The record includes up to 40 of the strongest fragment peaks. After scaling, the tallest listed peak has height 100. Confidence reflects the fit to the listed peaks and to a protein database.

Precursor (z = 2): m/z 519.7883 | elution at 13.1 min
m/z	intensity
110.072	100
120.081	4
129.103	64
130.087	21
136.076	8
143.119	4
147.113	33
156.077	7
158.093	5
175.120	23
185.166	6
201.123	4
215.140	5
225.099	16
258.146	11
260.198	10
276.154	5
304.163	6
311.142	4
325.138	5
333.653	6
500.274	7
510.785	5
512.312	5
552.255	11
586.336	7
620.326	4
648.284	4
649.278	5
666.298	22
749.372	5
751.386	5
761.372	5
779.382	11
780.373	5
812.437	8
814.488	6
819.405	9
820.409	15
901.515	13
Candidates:
#1 HSVNNNLLK - 99%
Mods: none; Chemical formula: C44H75N15O14; Matched intensity: 68%; Cleavages seen: 6 of 8; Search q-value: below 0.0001; Neutral mass: 1037.562 Da
Marked peaks: 110.072 imm H; 129.103 y1-H2O; 130.087 y1-NH3; 147.113 y1; 225.099 b2; 260.198 y2; 325.138 b6-NH3^2; 333.653 b6^2; 510.785 p-H2O^2; 552.255 b5; 648.284 b6-H2O; 649.278 b6-NH3; 666.298 b6; 751.386 a7; 761.372 b7-H2O; 779.382 b7; 814.488 y7; 901.515 y8

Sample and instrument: The digesting enzyme was trypsin. Ions fragmented via HCD.